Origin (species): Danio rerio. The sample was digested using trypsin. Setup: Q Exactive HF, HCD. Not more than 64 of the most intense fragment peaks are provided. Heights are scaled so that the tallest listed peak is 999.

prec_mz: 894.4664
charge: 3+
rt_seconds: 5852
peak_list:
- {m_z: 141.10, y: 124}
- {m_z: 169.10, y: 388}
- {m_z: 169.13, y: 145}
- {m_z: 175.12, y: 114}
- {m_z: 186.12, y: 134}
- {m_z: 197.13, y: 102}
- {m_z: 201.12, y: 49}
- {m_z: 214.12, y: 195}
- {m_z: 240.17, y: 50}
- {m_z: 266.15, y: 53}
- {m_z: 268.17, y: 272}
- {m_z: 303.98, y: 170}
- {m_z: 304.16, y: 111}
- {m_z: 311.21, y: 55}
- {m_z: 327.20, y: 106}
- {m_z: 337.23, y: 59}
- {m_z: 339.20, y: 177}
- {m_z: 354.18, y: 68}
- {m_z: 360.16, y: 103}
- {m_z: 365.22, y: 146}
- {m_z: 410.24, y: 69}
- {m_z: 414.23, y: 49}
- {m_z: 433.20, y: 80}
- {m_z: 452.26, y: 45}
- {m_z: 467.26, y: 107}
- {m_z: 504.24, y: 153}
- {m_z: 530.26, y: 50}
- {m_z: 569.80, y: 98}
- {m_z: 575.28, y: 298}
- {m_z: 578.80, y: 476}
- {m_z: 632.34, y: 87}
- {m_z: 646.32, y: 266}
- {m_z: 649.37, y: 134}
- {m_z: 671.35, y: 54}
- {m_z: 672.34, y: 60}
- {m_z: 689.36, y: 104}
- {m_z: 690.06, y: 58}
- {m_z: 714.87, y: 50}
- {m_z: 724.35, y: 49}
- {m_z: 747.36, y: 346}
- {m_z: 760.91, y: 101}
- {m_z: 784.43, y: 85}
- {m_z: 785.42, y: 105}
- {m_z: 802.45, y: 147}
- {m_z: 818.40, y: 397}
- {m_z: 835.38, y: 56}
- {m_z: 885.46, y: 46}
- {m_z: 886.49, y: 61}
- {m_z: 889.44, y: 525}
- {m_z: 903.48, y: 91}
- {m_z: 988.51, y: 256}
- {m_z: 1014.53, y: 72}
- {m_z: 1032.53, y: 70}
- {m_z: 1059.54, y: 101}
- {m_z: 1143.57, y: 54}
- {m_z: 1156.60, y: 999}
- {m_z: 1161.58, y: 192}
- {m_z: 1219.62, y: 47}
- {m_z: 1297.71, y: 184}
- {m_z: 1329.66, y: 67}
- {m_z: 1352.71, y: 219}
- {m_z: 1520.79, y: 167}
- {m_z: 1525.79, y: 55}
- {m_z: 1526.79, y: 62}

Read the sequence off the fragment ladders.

For the precursor at m/z 894.4664 in charge state 3+, the neutral mass is 2680.377 Da.

y ladder as read from the C-terminus, with water plus a proton (19.018) as the base:
y1 175.12: +156.10 = R
y2 304.16: +129.04 = E
y3 433.20: +129.04 = E
y4 504.24: +71.04 = A
y5 575.28: +71.04 = A
y6 646.32: +71.04 = A
y7 747.36: +101.04 = T
y8 818.40: +71.04 = A
y9 889.44: +71.04 = A
y10 988.51: +99.07 = V
y11 1059.54: +71.03 = A
y12 1156.60: +97.06 = P
y14 1352.71: +196.11 = maybe P + V; order not shown
y16 1520.79: +168.08 = maybe A + P; order not shown
MH+ minus the last y ion: 1160.59 = an open gap

b ions: N-terminus first, starting mass one proton (1.007):
b2 214.12: +213.11 = maybe G + R, or N + V; order not shown
b3 327.20: +113.08 = L/I
b4 414.23: +87.03 = S
b6 632.34: +218.11 = maybe A + F; order not shown
b7 689.36: +57.02 = G
b8 802.45: +113.09 = L/I
b9 903.48: +101.03 = T
b10 1032.53: +129.05 = E
b11 1161.58: +129.05 = E
b13 1329.66: +168.08 = maybe A + P; order not shown
b15 1525.79: +196.13 = maybe P + V; order not shown

These singly charged ions give only part of the sequence: (213.11 Da)LS(218.11 Da)GLTEE(168.08 Da)(196.13 Da)PAVAATAAAEER. L stands for leucine or isoleucine, which have the same mass.

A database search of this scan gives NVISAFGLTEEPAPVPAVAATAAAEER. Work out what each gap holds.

- NV: calculated 213.111, observed 213.11
- AF: calculated 218.106, observed 218.11
- PA: calculated 168.090, observed 168.08
- PV: calculated 196.121, observed 196.13
Peptide mass: 2680.371 Da (calculated).

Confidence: high, 99%
Interpreted peaks: 141.10 (int PA-CO) | 169.10 (int PA) | 169.13 (int PV-CO) | 175.12 (y1) | 186.12 (a2) | 197.13 (int PV) | 201.12 (int IS) | 214.12 (b2) | 266.15 (int PAP) | 268.17 (int APV) | 304.16 (y2) | 327.20 (b3) | 339.20 (int PAVA) | 365.22 (int PAPV) | 410.24 (int PAVAA) | 414.23 (b4) | 433.20 (y3) | 467.26 (b5-H2O) | 504.24 (y4) | 569.80 (y12-H2O++) | 575.28 (y5) | 578.80 (y12++) | 632.34 (b6) | 646.32 (y6) | 671.35 (b7-H2O) | 672.34 (b7-NH3) | 689.36 (b7) | 747.36 (y7) | 760.91 (y16++) | 784.43 (b8-H2O) | 785.42 (b8-NH3) | 802.45 (b8) | 818.40 (y8) | 889.44 (y9) | 903.48 (b9) | 988.51 (y10) | 1014.53 (b10-H2O) | 1032.53 (b10) | 1059.54 (y11) | 1143.57 (b11-H2O) | 1156.60 (y12) | 1161.58 (b11) | 1329.66 (b13) | 1352.71 (y14) | 1520.79 (y16) | 1525.79 (b15) | 1526.79 (b15 isotope)